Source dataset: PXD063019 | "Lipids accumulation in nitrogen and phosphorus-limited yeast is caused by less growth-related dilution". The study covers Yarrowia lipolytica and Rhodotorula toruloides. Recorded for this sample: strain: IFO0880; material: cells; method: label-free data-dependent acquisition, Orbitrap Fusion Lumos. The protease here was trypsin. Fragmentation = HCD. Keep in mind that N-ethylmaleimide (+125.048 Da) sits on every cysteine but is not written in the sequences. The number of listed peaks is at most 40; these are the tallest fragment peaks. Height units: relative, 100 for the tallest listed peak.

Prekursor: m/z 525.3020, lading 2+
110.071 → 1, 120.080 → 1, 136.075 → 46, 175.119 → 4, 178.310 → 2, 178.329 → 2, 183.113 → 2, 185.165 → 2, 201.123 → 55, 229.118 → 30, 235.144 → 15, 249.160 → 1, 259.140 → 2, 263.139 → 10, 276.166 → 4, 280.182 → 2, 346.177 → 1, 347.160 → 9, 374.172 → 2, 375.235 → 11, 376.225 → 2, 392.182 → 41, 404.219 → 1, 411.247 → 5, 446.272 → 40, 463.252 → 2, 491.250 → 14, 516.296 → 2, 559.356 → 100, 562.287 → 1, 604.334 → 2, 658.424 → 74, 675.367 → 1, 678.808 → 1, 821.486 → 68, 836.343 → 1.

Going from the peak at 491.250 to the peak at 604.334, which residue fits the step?
Measured gap 113.084 versus residue mass 113.084: a match to leucine or isoleucine (L/I).

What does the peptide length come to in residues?
9 amino acid residues.

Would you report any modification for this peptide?
Yes. The peptide carries the following: deamidation on N1.

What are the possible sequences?
N(+0.98)LYVIAVTR
Reliability: near certain
Not ruled out: nothing close

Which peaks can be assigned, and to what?
y1	175.12
y2	276.17
y3	375.24
y4	446.27
y5	559.36
y5++	280.18
y6	658.42
y7	821.49
y7++	411.25
b2	229.12
b3	392.18
b4	491.25
b5	604.33
b6	675.37
y2-NH3	259.14
b3-H2O	374.17
a2	201.12
a4	463.25
parent-H2O++	516.30
internal YV-CO	235.14
internal YV	263.14
internal LYV	376.23
imm(Y)	136.08

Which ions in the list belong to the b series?
b2, b3, b4, b5 and b6.

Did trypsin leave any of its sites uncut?
The peptide contains none.

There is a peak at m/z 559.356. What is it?
m/z 559.356, ion y5, the last 5 residues (IAVTR), charge 1+.

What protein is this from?
60S ribosomal protein l23 (FGENESH: predicted gene_9.274, A0A061AUT5, Rhodotorula toruloides), residues 37 to 45.